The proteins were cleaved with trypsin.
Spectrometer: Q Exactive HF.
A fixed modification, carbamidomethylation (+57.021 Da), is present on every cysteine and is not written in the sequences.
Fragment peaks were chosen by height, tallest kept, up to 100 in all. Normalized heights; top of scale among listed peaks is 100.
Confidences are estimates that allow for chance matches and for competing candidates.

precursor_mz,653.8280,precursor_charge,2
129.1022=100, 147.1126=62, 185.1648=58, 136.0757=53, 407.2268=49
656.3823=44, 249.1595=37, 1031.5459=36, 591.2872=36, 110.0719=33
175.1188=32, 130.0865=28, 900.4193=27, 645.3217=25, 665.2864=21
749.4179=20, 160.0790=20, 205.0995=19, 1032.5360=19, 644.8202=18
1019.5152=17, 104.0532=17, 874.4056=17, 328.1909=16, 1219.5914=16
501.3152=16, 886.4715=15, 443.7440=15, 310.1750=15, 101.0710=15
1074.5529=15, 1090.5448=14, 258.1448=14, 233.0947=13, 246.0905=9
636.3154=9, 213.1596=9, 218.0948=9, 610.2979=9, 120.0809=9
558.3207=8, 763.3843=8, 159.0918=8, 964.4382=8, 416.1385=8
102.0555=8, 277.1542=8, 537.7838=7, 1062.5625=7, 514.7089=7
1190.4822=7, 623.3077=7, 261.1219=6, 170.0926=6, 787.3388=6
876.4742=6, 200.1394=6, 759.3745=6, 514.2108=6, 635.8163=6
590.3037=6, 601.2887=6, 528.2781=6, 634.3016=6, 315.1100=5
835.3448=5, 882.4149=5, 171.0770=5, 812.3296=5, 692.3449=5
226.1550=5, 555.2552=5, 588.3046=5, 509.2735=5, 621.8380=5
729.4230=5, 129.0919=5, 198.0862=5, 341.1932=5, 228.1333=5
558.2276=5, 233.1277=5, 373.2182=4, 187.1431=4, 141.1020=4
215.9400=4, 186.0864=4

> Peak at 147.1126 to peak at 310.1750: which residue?
That is a gap of 163.0624, so it matches tyrosine (Y) (residue mass 163.0633).

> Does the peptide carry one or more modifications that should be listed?
No modification to report.

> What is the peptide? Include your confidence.
MTSTHTQLPYK, probability 0.99

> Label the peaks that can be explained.
101.0710  immonium Q
104.0532  immonium M
110.0719  immonium H
129.1022  y1-H2O
130.0865  y1-NH3
136.0757  immonium Y
147.1126  y1
205.0995  a2
233.0947  b2
310.1750  y2
407.2268  y3
443.7440  y7 2+
537.7838  y9 2+
558.2276  b5
588.3046  y10 2+
644.8202  p-H2O 2+
645.3217  p-H2O 2+ isotope
749.4179  y6
787.3388  b7
882.4149  b8-H2O
886.4715  y7
900.4193  b8
1074.5529  y9
Likely also present: YISSQLDKPTR, 2+, precursor 654.35. Ions: y1 175.1188, b2 277.1542, y3 373.2182, y4 501.3152, y6 729.4230, y9 1031.5459, b9 1032.5360